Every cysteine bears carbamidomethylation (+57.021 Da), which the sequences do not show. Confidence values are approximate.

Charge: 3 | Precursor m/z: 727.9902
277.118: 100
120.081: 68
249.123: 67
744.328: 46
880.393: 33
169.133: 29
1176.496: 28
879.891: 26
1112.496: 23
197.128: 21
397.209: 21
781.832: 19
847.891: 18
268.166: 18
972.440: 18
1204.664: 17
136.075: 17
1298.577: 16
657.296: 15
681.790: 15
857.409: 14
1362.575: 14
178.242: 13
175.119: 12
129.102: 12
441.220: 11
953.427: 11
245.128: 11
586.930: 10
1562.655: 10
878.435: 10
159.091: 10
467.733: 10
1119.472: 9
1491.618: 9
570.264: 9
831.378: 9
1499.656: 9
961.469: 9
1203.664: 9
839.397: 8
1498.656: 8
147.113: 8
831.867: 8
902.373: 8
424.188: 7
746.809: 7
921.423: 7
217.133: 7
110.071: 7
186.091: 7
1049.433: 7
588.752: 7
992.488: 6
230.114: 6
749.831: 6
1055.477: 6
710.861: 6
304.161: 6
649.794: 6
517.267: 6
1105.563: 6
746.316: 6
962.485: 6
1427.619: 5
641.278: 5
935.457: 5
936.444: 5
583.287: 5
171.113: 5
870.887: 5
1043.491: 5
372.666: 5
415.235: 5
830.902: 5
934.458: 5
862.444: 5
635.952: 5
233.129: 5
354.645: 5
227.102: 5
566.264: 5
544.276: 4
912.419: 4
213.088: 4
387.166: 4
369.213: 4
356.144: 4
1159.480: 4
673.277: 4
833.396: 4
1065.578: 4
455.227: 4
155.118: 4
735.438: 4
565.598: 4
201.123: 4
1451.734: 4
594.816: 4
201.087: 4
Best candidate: FEFPVAEWGM[Oxidation]DLSSEHER
Probability: 0.99
Calculated mass: 2180.9473 Da; Precursor mass error: +0.7 ppm; Backbone bonds with an ion: 15 of 17; Species: Prevotella intermedia
Annotation: 110.071: immonium H, 120.081: immonium F, 159.091: immonium W, 169.133: internal PV-CO, 171.113: internal VA, 175.119: y1, 197.128: internal PV, 201.087: internal AE, 201.123: internal LS, 217.133: internal FP-CO, 245.128: internal FP, 249.123: a2, 268.166: internal PVA, 277.118: b2, 304.161: y2, 372.666: y6(2+), 387.166: internal AEW, 397.209: internal PVAE, 415.235: internal FPVA, 424.188: b3, 441.220: y3, 570.264: y4, 583.287: internal PVAEW, 586.930: y15(3+), 588.752: y10(2+), 635.952: y16(3+), 649.794: y11-CH4SO(2+), 657.296: y5, 673.277: y11-NH3(2+), 681.790: y11(2+), 744.328: y6, 746.316: y12(2+), 749.831: y13-CH4SO(2+), 781.832: y13(2+), 839.397: y7-H2O, 847.891: y15-CH4SO(2+), 857.409: y7, 870.887: y15-H2O(2+), 879.891: y15(2+), 880.393: y15(2+) isotope, 921.423: y16-CH4SO(2+), 953.427: y16(2+), 972.440: y8, 1055.477: y9-CH4SO, 1112.496: y10-CH4SO, 1119.472: y9, 1159.480: y10-NH3, 1176.496: y10, 1298.577: y11-CH4SO, 1362.575: y11, 1427.619: y12-CH4SO, 1491.618: y12, 1498.656: y13-CH4SO, 1499.656: y13-CH4SO isotope, 1562.655: y13

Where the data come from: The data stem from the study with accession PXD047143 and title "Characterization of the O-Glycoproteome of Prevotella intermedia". Derived from Prevotella intermedia ATCC 25611 = DSM 20706. Recorded for this sample: strain: ATCC 25611. Proteins were proteolysed with trypsin. These are HCD spectra acquired on Orbitrap Fusion Lumos.